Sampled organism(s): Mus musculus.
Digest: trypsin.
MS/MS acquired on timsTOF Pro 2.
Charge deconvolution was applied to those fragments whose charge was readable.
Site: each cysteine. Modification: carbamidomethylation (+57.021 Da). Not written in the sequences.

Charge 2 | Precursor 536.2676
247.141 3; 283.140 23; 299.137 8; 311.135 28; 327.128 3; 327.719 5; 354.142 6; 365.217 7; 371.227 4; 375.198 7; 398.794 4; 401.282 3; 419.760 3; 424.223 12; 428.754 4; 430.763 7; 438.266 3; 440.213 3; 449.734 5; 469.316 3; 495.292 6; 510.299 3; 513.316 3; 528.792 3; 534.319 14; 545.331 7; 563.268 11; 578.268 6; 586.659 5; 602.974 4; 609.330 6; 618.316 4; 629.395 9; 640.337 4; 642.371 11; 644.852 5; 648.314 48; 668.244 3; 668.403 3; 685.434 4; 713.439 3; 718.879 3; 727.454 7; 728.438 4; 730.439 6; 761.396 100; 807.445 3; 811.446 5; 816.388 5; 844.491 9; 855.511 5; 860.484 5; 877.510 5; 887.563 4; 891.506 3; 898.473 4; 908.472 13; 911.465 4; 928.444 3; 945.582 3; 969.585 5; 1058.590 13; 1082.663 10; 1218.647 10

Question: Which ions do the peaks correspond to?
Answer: 375.198 (y3 +AER); 648.314 (y5 +LC); 761.396 (y6 +L); 908.472 (y7 +F); 311.135 (b2 +YF); 424.223 (b3 +L); 283.140 (a2)

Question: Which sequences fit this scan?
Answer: YFLLCAER, confident, 98%

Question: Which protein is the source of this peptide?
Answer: Trafficking kinesin-binding protein 1 (Trak1, Q6PD31), residues 93 to 100 (shared; other genes: 1).

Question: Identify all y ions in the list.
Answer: y3, y5, y6 and y7.